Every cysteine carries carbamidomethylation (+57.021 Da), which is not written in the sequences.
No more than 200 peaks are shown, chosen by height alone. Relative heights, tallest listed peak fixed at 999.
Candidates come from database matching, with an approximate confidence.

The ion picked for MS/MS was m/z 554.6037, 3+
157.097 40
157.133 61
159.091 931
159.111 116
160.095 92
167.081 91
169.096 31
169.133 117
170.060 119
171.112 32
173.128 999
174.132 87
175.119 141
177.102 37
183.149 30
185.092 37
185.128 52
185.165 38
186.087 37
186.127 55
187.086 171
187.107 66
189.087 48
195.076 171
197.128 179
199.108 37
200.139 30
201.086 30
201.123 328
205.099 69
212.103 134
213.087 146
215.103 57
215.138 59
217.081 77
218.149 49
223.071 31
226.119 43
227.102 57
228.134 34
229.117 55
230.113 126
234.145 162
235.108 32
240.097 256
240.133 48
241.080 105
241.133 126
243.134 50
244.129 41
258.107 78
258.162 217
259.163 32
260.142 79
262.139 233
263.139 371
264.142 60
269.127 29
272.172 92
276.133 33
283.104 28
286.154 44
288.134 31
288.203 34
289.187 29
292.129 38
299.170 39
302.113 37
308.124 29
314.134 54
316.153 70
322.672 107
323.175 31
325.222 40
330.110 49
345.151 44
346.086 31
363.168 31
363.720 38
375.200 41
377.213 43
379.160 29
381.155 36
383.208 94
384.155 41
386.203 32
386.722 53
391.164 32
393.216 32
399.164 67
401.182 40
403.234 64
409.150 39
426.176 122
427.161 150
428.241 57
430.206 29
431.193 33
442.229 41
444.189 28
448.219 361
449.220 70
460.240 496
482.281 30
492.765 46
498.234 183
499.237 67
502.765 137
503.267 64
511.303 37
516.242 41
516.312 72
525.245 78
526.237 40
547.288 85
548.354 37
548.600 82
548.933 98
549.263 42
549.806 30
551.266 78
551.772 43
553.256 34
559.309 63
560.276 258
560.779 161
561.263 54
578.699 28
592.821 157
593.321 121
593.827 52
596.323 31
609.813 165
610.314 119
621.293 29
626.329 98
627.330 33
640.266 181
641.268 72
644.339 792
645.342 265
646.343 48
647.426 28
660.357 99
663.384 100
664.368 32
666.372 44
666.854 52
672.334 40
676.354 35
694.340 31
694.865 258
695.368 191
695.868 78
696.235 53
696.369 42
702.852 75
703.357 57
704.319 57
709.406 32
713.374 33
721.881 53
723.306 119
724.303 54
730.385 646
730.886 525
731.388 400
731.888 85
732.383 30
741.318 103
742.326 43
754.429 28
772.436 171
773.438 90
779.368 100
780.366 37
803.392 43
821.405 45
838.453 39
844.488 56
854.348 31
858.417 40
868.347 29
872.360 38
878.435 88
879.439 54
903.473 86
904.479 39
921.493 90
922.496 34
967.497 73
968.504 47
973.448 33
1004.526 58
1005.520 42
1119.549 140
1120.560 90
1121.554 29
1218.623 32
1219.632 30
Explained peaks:
159.091 Imm-W
160.095 Imm-W iso1
230.113 a2
240.097 b2-H2O
241.080 b2-NH3
244.129 y2-H2O
258.107 b2
262.139 y2
322.672 y5++
323.175 y5++ iso1
325.222 int KPV
383.208 int PVW
386.722 y6++
401.182 int WVD
426.176 b3-H2O
427.161 b3-NH3
430.206 y3-H2O
431.193 y3-NH3
444.189 b3
448.219 y3
449.220 y3 iso1
498.234 int PVWD
499.237 int PVWD iso1
502.765 y8++
503.267 y8++ iso1
511.303 int KPVW
525.245 b4-H2O
547.288 y4
548.600 p-H2O+++
548.933 p-NH3+++
549.263 p-NH3+++ iso1
560.276 y9++
560.779 y9++ iso1
609.813 y10++
610.314 y10++ iso1
626.329 y5-H2O
627.330 y5-H2O iso1
640.266 b5-H2O
641.268 b5-H2O iso1
644.339 y5
645.342 y5 iso1
646.343 y5 iso2
694.340 y11-NH3++
702.852 y11++
703.357 y11++ iso1
741.318 b6-H2O
742.326 b6-H2O iso1
754.429 y6-H2O
772.436 y6
773.438 y6 iso1
872.360 b7-H2O
903.473 y7
904.479 y7 iso1
1004.526 y8
1119.549 y9
1120.560 y9 iso1
1121.554 y9 iso2
1218.623 y10
1219.632 y10 iso1
Assignment: QEWVDTMKPVWDK
How sure: 99%
Not ruled out: none close
Formula: C76H112N18O22S | Calculated mass: 1660.7919 Da | Matched intensity: 38% | Bonds covered: 10 of 12 | Source protein: TRAP transporter solute receptor, DctP family (SPO2628, Q5LQ68) | Species: Ruegeria pomeroyi | Precursor neutral mass: 1660.789 Da | Residues the ladder does not order: Q1-E2, D12-K13

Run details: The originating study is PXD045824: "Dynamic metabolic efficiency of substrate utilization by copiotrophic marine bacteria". The study's record names Alteromonas macleodii and Ruegeria pomeroyi DSS-3. Recorded for this sample: strain: DSS-3; material: cells; medium: acetate. The peptides result from digestion with trypsin. Tandem mass spectra were obtained on Orbitrap Fusion.